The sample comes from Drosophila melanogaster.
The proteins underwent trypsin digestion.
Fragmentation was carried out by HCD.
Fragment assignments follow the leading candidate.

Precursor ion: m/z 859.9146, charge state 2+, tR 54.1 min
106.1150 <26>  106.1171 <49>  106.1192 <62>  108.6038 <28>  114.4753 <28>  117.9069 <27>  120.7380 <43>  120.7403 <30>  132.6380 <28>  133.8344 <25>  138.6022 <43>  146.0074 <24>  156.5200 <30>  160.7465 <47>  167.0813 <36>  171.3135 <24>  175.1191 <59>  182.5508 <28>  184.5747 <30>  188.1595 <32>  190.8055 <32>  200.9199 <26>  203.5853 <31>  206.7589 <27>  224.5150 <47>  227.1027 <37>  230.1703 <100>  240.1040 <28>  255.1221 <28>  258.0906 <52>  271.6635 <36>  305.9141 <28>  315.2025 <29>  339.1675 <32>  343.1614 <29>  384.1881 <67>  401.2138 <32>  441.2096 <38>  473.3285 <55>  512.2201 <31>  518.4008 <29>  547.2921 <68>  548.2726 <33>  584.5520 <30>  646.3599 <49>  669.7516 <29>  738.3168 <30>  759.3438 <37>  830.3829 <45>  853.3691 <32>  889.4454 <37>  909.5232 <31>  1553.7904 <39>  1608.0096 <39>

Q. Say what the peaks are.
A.
175.1191  y1 +R
401.2138  y3 +PE
759.3438  y6 +PC(cam)T
830.3829  y7 +A
547.2921  b3 +(tmt)-TSE
646.3599  b4 +V
889.4454  b6 +QD
384.1881  y3-NH3
230.1703  tag ion

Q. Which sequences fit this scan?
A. (tmt)-TSEVQDAPC(cam)TPER (very strong, 99%)

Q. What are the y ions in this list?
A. y1, y3, y6 and y7.

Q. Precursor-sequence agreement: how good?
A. Error +0.1 ppm vs. calculated m/z 859.9145.

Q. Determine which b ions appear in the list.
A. b3, b4 and b6.